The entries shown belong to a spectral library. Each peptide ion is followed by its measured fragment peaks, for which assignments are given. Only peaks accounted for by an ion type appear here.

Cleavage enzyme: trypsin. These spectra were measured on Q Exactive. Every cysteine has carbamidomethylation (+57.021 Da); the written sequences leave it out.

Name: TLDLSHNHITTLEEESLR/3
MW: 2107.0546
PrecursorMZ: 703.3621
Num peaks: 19
175.1189 91 y_1
187.1446 999 a_2
215.1386 234 b_2
330.1653 279 b_3
459.7269 227 b_8^2
460.2253 227 b_8^2 13C
504.2776 111 y_4
516.2699 109 b_9^2
608.3115 236 b_11-18^2
633.3196 188 y_5
762.3653 531 y_6
781.3892 94 b_7
833.4194 249 y_14^2
875.4401 276 y_7
918.4350 426 b_8
947.4713 760 y_16^2
976.4992 311 y_8
1077.5448 895 y_9
1190.6244 97 y_10
Certainty: confident